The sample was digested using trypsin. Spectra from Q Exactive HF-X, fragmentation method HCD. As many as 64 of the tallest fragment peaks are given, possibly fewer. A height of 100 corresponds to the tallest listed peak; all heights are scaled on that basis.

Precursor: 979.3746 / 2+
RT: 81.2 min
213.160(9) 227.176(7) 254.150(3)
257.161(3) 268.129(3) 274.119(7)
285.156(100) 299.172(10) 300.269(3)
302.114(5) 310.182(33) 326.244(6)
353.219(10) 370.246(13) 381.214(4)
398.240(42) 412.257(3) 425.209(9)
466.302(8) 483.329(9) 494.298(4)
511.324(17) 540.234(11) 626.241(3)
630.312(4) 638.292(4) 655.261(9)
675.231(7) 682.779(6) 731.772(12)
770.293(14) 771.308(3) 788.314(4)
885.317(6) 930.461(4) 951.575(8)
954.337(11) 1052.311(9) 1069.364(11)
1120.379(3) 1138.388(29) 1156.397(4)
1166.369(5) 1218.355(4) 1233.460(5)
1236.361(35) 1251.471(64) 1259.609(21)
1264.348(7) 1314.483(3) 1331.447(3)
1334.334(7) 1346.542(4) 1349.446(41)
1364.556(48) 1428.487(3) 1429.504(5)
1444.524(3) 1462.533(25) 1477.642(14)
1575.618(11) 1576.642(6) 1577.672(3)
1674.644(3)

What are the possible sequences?
GQVIIIS[Phospho]DS[Phospho]DDDDDER[Label:13C(6)]
Match confidence: 99%

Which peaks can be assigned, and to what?
213.160 int(VI)
227.176 int(II)
257.161 a(3)
268.129 b(3)-NH3
285.156 b(3)
310.182 y(2)
326.244 int(VII)
370.246 a(4)
381.214 b(4)-NH3
398.240 b(4)
425.209 y(3)
483.329 a(5)
494.298 b(5)-NH3
511.324 b(5)
540.234 y(4)
655.261 y(5)
675.231 y(11)-H3PO4++
731.772 y(12)-H3PO4++
770.293 y(6)
788.314 y(13)-H3PO4++
885.317 y(7)
954.337 y(8)-H3PO4
1052.311 y(8)
1069.364 y(9)-H3PO4
1236.361 y(10)-H3PO4
1334.334 y(10)
1349.446 y(11)-H3PO4
1462.533 y(12)-H3PO4
1575.618 y(13)-H3PO4

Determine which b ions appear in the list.
b3, b4 and b5.

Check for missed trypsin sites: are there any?
It has none.

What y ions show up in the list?
y2, y3, y4, y5, y6, y7, y8 and y10.

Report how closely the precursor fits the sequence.
m/z calculated: 979.3740. Resulting error: +0.6 ppm.